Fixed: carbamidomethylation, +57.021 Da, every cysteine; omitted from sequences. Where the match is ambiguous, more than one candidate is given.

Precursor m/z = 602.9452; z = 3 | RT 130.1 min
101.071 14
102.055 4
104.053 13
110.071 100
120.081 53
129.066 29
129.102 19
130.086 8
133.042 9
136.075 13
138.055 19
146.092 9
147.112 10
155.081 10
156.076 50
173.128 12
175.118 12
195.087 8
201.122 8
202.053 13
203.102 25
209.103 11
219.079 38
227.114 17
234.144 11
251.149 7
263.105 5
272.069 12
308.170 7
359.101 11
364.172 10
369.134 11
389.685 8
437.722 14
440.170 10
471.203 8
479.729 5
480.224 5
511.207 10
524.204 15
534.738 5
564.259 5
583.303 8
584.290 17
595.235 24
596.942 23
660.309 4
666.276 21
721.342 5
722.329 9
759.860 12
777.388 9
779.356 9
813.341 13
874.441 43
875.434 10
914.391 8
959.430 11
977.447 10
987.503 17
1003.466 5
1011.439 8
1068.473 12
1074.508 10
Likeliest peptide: QCSILHGPTFAACHAH
Assignment confidence: almost certain
PTMs: only the fixed ones
Formula: C77H115N25O22S2
Share of listed intensity explained: 61%
Bonds covered: 11 of 15
From protein: Mucin-5AC (MUC5AC, P98088)
Location: 1094-1109
Organism: Homo sapiens
Order not shown by the fragments: Q1-C2, S3-H6
Explained peaks:
101.071 14 a1
102.055 4 unknown
104.053 13 unknown
110.071 100 imm H
120.081 53 imm F
129.066 29 unknown
129.102 19 unknown
130.086 8 unknown
133.042 9 imm C(cam)
136.075 13 unknown
138.055 19 unknown
146.092 9 unknown
147.112 10 unknown
155.081 10 int(GP)
156.076 50 y1
173.128 12 int(SI-CO)
175.118 12 unknown
195.087 8 int(HG)
201.122 8 int(SI)
202.053 13 unknown
203.102 25 unknown
209.103 11 y2-H2O
219.079 38 unknown
227.114 17 y2
234.144 11 unknown
251.149 7 int(LH)
263.105 5 unknown
272.069 12 b2-NH3
308.170 7 int(LHG)
359.101 11 b3-NH3
364.172 10 y3
369.134 11 int(ACH)
389.685 8 b7-H2O^2
437.722 14 unknown
440.170 10 int(AACH)
471.203 8 b4-H2O
479.729 5 unknown
480.224 5 unknown
511.207 10 unknown
524.204 15 y4
534.738 5 y10^2
564.259 5 unknown
583.303 8 unknown
584.290 17 b5-H2O
595.235 24 y5
596.942 23 precursor-H2O^3
660.309 4 unknown
666.276 21 y6
721.342 5 b6-H2O
722.329 9 b13^2
759.860 12 y14^2
777.388 9 unknown
779.356 9 b7-NH3
813.341 13 y7
874.441 43 unknown
875.434 10 b8-H2O
914.391 8 y8
959.430 11 unknown
977.447 10 b9-NH3
987.503 17 unknown
1003.466 5 unknown
1011.439 8 y9
1068.473 12 y10
1074.508 10 unknown

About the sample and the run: The sample originates from Homo sapiens. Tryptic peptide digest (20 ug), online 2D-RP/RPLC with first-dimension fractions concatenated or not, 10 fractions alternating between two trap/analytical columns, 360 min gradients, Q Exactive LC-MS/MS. Recorded for this sample: fraction: 08. Fragmentation type: HCD.